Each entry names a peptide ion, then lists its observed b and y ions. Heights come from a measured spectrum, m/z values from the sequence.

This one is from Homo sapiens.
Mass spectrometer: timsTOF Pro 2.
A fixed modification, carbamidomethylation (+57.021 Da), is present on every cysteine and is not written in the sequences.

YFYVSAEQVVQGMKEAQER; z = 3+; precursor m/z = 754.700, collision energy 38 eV
#1 976.481 : 100 <y17++>
#2 503.257 : 84 <y4+>
#3 845.415 : 77 <y15++>
#4 1050.015 : 67 <y18++>
#5 538.761 : 52 <y9++>
#6 1076.515 : 52 <y9+>
#7 894.949 : 44 <y16++>
#8 948.457 : 44 <y8+>
#9 701.859 : 39 <y12++>
#10 311.139 : 39 <b2+>
#11 474.732 : 38 <y8++>
#12 801.899 : 34 <y14++>
#13 766.380 : 32 <y13++>
#14 760.395 : 32 <y6+>
#15 474.202 : 30 <b3+>
#16 637.830 : 29 <y11++>
#17 573.271 : 28 <b4+>
#18 1402.711 : 28 <y12+>
#19 632.300 : 24 <y5+>
#20 731.340 : 23 <b6+>
#21 891.435 : 23 <y7+>
#22 1274.652 : 22 <y11+>
#23 660.303 : 18 <b5+>
#24 1044.491 : 17 <b18++>
#25 588.296 : 16 <y10++>
#26 1186.578 : 10 <b10+>
#27 1175.584 : 5 <y10+>

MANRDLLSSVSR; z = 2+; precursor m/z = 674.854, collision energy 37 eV
#1 535.283 : 100 <y5+>
#2 988.488 : 75 <b9+>
#3 648.367 : 60 <y6+>
#4 814.424 : 52 <b7+>
#5 761.452 : 49 <y7+>
#6 701.340 : 44 <b6+>
#7 1174.589 : 26 <b11+>
#8 588.256 : 25 <b5+>
#9 876.479 : 16 <y8+>
#10 448.251 : 8 <y4+>

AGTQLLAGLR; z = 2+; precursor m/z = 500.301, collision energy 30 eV
#1 529.346 : 100 <y5+>
#2 642.430 : 98 <y6+>
#3 416.262 : 80 <y4+>
#4 345.224 : 39 <y3+>
#5 770.488 : 31 <y7+>
#6 358.172 : 25 <b4+>
#7 471.256 : 16 <b5+>
#8 584.340 : 15 <b6+>
#9 655.377 : 10 <b7+>
#10 928.557 : 10 <y9+>
#11 712.399 : 10 <b8+>
#12 871.536 : 10 <y8+>

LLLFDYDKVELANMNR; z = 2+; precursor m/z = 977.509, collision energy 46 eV
#1 602.355 : 100 <b5+>
#2 534.245 : 69 <y4+>
#3 946.477 : 67 <y8+>
#4 1236.651 : 67 <b10+>
#5 847.409 : 64 <y7+>
#6 340.259 : 57 <b3+>
#7 1107.609 : 56 <b9+>
#8 1467.690 : 51 <y12+>
#9 1074.572 : 47 <y9+>
#10 605.282 : 40 <y5+>
#11 1352.663 : 12 <y11+>

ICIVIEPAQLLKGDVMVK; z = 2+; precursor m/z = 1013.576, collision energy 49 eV
#1 1024.550 : 100 <b9+>
#2 274.122 : 82 <b2+>
#3 387.206 : 70 <b3+>
#4 486.274 : 68 <b4+>
#5 1427.793 : 68 <y13+>
#6 591.317 : 62 <y5+>
#7 728.401 : 51 <b6+>
#8 1435.834 : 51 <b13+>
#9 599.359 : 50 <b5+>
#10 889.518 : 45 <y8+>
#11 476.290 : 43 <y4+>
#12 1298.750 : 42 <y12+>
#13 1137.634 : 41 <b10+>
#14 1540.877 : 33 <y14+>
#15 648.339 : 25 <y6+>
#16 776.433 : 20 <y7+>

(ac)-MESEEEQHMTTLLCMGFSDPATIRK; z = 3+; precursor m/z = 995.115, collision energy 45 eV
#1 343.221 : 100 <y6++>
#2 517.785 : 54 <y9++>
#3 390.133 : 38 <b3+>
#4 1034.563 : 38 <y9+>
#5 905.963 : 38 <y16++>
#6 800.462 : 37 <y7+>
#7 1042.378 : 37 <b8+>
#8 887.495 : 33 <y8+>
#9 1091.584 : 32 <y10+>
#10 519.176 : 27 <b4+>
#11 685.436 : 24 <y6+>
#12 1233.085 : 23 <y21++>
#13 1419.116 : 19 <b24++>
#14 1382.656 : 16 <y12+>
#15 1405.643 : 12 <y24++>
#16 1375.514 : 9 <b11+>
#17 1222.625 : 5 <y11+>

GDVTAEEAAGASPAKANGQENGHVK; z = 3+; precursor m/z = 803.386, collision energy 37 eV
#1 782.895 : 100 <y16++>
#2 863.406 : 94 <b19++>
#3 683.347 : 77 <y6+>
#4 754.384 : 76 <y15++>
#5 918.453 : 76 <y19++>
#6 373.172 : 72 <b4+>
#7 773.331 : 71 <b8+>
#8 818.414 : 67 <y17++>
#9 984.948 : 67 <b21++>
#10 444.209 : 66 <b5+>
#11 927.927 : 66 <b20++>
#12 675.350 : 64 <y13++>
#13 1059.459 : 58 <b12+>
#14 718.866 : 55 <y14++>
#15 1018.493 : 55 <y21++>
#16 1069.017 : 55 <y22++>
#17 573.251 : 54 <b6+>
#18 702.294 : 50 <b7+>
#19 901.390 : 50 <b10+>
#20 982.975 : 45 <y20++>
#21 972.427 : 42 <b11+>
#22 844.368 : 41 <b9+>
#23 853.932 : 39 <y18++>
#24 868.427 : 39 <y8+>
#25 1181.602 : 39 <y11+>
#26 982.470 : 37 <y9+>
#27 811.406 : 27 <y7+>

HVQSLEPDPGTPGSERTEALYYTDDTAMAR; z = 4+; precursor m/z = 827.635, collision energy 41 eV
#1 694.352 : 100 <b6+>
#2 1051.511 : 70 <b20++>
#3 365.193 : 46 <b3+>
#4 1201.550 : 43 <y22++>
#5 1133.043 : 42 <b21++>
#6 1060.506 : 41 <b10+>
#7 664.308 : 41 <y6+>
#8 906.432 : 36 <b8+>
#9 994.969 : 35 <b19++>
#10 1124.513 : 35 <y20++>
#11 1206.510 : 28 <y10+>
#12 779.335 : 28 <y7+>
#13 1073.989 : 26 <y19++>
#14 880.383 : 25 <y8+>
#15 549.281 : 23 <y5+>
#16 1161.553 : 14 <b11+>
#17 1043.446 : 6 <y9+>